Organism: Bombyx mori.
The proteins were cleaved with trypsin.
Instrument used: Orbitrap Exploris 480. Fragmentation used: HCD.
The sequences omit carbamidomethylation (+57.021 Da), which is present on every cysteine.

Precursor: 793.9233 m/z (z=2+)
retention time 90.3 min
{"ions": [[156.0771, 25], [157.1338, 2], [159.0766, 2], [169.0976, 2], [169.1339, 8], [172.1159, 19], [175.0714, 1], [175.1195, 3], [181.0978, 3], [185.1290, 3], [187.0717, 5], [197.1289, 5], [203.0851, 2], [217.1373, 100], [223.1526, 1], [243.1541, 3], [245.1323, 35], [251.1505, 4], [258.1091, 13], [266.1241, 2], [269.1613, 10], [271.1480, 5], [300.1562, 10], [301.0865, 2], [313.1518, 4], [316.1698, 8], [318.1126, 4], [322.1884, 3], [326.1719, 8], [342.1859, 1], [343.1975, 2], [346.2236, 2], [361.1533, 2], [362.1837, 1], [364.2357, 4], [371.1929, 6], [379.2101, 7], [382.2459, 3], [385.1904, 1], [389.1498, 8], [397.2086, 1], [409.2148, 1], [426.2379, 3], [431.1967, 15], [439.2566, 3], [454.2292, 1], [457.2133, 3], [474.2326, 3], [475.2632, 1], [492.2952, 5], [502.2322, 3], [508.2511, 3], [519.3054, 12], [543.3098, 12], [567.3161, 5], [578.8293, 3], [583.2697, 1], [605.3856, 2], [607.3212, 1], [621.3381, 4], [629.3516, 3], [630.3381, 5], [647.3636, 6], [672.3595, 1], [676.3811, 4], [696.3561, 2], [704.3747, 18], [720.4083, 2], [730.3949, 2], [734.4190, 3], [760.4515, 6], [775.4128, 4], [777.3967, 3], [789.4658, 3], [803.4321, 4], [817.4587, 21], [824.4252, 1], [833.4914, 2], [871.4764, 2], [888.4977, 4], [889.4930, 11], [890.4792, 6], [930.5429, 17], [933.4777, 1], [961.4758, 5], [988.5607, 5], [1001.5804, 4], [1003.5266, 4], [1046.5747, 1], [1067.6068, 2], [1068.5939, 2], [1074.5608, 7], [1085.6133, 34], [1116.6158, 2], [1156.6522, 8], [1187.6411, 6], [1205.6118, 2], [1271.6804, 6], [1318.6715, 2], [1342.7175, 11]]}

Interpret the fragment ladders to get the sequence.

For precursor m/z 793.9233 and charge 2+: neutral mass 1585.832 Da.

y series, read from the C-terminus, beginning at water plus a proton (19.018):
y1 156.0771: +137.0593 = H
y2 269.1613: +113.0842 = L/I
y3 382.2459: +113.0846 = L/I
y4 519.3054: +137.0595 = H
y5 647.3636: +128.0582 = Q
y6 760.4515: +113.0879 = L/I
y7 889.4930: +129.0415 = E
y8 988.5607: +99.0677 = V
y9 1085.6133: +97.0526 = P
y10 1156.6522: +71.0389 = A
y11 1271.6804: +115.0282 = D
y12 1342.7175: +71.0371 = A
The whole peptide (MH+) lies 244.12 above the last y ion, matching a gap, perhaps F + P, or L/I + M

Take a proton (1.007) as the start and read the b series from the N-terminus:
b2 245.1323: +244.1250 = a gap, perhaps F + P, or L/I + M
b3 316.1698: +71.0375 = A
b4 431.1967: +115.0269 = D
b5 502.2322: +71.0355 = A
b? 1205.6118: +703.3796 = residues not identified by this step
The last b ion falls 363.22 short of MH+ minus water, which corresponds to residues not identified by this step

That gives (244.1250 Da)ADAPVELQHLLH; these steps do not settle the rest. L stands for leucine or isoleucine, which have the same mass.

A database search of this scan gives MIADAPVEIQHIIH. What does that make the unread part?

MI weighs 244.125, for the gap of 244.1250.
Calculated mass 1585.829 Da; observed 1585.832 Da.

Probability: 0.99
Labelled peaks: 217.1373 -> a2 | 245.1323 -> b2 | 1085.6133 -> y9 | 156.0771 -> y1 | 704.3747 -> internal PVEIQH | 431.1967 -> b4 | 258.1091 -> internal ADA | 543.3098 -> y9^2+ | 519.3054 -> y4 | 1342.7175 -> y12 | 889.4930 -> y7 | 300.1562 -> internal IAD | 269.1613 -> y2 | 326.1719 -> internal PVE | 316.1698 -> b3 | 169.1339 -> internal PV-CO | 1156.6522 -> y10 | 379.2101 -> internal IQH | 760.4515 -> y6 | 647.3636 -> y5 | 371.1929 -> internal EIQ | 1271.6804 -> y11 | 492.2952 -> internal IQHI | 197.1289 -> internal PV | 567.3161 -> internal PVEIQ | 187.0717 -> internal AD | 988.5607 -> y8 | 630.3381 -> y5-NH3 | 364.2357 -> y3-H2O | 251.1505 -> y2-H2O | 578.8293 -> y10^2+ | 502.2322 -> b5 | 508.2511 -> internal EIQH | 382.2459 -> y3 | 439.2566 -> internal PVEI | 185.1290 -> internal IA | 1068.5939 -> y9-NH3 | 266.1241 -> internal QH | 1067.6068 -> y9-H2O | 1205.6118 -> b11 | 157.1338 -> internal IA-CO | 871.4764 -> y7-H2O | 159.0766 -> internal AD-CO | 169.0976 -> internal AP | 397.2086 -> internal APVE